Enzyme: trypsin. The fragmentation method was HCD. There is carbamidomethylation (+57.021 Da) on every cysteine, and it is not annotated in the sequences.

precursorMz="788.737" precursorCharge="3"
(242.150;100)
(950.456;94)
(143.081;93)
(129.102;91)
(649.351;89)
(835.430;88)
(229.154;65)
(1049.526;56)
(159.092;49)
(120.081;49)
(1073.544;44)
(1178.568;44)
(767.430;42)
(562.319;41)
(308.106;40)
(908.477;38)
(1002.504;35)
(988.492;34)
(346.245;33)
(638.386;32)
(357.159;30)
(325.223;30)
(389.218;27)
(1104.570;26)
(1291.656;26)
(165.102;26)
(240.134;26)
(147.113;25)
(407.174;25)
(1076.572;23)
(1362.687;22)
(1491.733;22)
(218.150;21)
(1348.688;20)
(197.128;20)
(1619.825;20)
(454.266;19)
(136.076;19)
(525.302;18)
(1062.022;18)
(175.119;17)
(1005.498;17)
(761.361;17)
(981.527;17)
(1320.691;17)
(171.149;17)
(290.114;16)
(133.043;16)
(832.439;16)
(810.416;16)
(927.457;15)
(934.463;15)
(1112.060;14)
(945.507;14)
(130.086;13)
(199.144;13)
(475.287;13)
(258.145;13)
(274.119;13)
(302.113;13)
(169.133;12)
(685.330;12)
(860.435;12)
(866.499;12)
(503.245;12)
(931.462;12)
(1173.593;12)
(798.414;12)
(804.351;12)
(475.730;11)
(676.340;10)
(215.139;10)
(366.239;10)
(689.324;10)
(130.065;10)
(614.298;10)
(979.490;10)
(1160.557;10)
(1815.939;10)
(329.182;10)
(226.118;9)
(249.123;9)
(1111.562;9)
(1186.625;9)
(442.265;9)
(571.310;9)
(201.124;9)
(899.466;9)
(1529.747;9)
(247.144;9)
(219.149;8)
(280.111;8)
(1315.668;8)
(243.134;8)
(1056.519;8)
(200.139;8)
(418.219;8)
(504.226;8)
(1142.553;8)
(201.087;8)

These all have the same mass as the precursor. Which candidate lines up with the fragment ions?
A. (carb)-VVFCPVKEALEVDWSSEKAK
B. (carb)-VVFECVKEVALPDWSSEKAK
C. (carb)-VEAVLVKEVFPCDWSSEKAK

Choice A, (carb)-VVFCPVKEALEVDWSSEKAK. Matched ions (b and y): 29 for A, 17 for B and 13 for C.

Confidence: near certain
Ions assigned:
120.081 → F immonium
129.102 → y1-18
130.086 → y1-17
133.043 → C(cam) immonium
143.081 → b1
147.113 → y1
159.092 → W immonium
169.133 → internal PV-28
197.128 → internal PV
200.139 → y2-18
201.087 → internal EA
201.124 → y2-17
215.139 → internal LE-28
218.150 → y2
219.149 → internal VF-28
240.134 → internal KE-18
242.150 → b2
243.134 → internal LE
247.144 → internal VF
258.145 → internal KE
274.119 → internal WS
280.111 → internal FC-28
302.113 → internal DW
308.106 → internal FC
325.223 → internal PVK
329.182 → internal KEA
346.245 → y3
357.159 → internal CPV
389.218 → b3
407.174 → internal VFC
418.219 → y7(2+)
442.265 → internal KEAL
454.266 → internal PVKE
475.287 → y4
475.730 → y8(2+)
504.226 → internal VFCP
525.302 → internal PVKEA
562.319 → y5
638.386 → internal PVKEAL
649.351 → y6
810.416 → y14(2+)
835.430 → y7
899.466 → y16-18(2+)
908.477 → y16(2+)
950.456 → y8
979.490 → y17-18(2+)
988.492 → y17(2+)
1002.504 → b8
1049.526 → y9
1056.519 → b9-17
1062.022 → y18(2+)
1073.544 → b9
1111.562 → y19(2+)
1112.060 → y19(2+) M+1
1160.557 → y10-18
1178.568 → y10
1186.625 → b10
1291.656 → y11
1315.668 → b11
1362.687 → y12
1491.733 → y13
1619.825 → y14
1815.939 → y16